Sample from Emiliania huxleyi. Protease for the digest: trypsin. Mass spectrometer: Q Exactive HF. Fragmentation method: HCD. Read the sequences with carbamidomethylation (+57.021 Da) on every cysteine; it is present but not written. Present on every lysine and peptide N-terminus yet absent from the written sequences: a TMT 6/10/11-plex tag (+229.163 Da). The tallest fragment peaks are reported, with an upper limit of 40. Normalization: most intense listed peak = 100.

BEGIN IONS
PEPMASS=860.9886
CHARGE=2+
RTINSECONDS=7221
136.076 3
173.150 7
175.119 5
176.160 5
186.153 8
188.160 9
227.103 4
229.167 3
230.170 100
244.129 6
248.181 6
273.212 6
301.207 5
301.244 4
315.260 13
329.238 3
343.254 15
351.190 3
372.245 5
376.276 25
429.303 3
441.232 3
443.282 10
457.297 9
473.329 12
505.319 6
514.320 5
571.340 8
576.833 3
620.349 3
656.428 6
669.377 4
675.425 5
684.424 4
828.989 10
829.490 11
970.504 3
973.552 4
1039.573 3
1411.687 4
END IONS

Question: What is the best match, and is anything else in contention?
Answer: LNGGLGTGM(+15.99)GLEK
Chance of being right: 0.99
Alternative assignments: none

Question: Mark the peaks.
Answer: 230.170 = tag ion, 376.276 = y1, 343.254 = b1, 315.260 = a1, 829.490 = p-CH4SO++ iso1, 828.989 = p-CH4SO++, 457.297 = b2, 571.340 = b4, 656.428 = a5, 505.319 = y2, 675.425 = y4, 514.320 = b3, 973.552 = y8-CH4SO, 684.424 = b5, 429.303 = a2, 1039.573 = b10-CH4SO